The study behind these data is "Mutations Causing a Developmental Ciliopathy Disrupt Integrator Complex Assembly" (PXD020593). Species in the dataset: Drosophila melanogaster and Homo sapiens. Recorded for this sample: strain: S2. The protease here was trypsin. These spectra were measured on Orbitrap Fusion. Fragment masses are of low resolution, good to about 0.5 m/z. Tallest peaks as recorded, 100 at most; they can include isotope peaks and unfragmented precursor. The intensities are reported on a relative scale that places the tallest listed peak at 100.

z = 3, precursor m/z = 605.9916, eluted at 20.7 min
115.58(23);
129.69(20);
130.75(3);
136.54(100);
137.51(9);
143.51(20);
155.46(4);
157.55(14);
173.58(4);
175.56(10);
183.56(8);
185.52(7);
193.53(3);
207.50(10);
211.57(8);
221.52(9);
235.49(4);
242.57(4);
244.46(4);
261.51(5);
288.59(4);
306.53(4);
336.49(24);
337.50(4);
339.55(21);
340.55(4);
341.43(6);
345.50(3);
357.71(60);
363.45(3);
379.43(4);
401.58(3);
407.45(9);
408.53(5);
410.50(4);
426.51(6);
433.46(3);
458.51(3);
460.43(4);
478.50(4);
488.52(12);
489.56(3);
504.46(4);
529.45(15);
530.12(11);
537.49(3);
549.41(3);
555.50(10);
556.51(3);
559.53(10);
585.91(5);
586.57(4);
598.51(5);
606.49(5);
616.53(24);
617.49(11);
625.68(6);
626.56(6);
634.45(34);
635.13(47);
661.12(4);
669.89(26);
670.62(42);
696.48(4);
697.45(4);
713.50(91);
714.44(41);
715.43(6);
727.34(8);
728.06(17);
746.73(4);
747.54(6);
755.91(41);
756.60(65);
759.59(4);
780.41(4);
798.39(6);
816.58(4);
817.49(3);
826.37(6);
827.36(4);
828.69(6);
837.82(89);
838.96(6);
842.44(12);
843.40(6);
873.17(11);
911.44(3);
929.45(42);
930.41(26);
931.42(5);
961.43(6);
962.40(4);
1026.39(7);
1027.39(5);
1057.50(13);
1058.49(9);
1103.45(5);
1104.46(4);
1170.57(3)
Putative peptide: AAYGDAPLKSEPGASLLR
Assignment confidence: confident
Mods: none
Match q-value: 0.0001
Precursor neutral mass: 1814.953 Da
Peak annotations: 488.52 y4, 559.53 y5, 616.53 y6, 713.50 y7, 357.71 y7 2+, 842.44 y8, 929.45 y9, 1057.50 y10, 529.45 y10 2+, 585.91 y11 2+, 634.45 y12 2+, 669.89 y13 2+, 727.34 y14 2+, 755.91 y15 2+, 837.82 y16 2+, 873.17 y17 2+, 549.41 b6, 1103.45 b11, 598.51 y6-H2O, 696.48 y7-NH3, 489.56 y4 isotope, 617.49 y6 isotope, 714.44 y7 isotope, 843.40 y8 isotope, 930.41 y9 isotope, 1058.49 y10 isotope, 1104.46 b11 isotope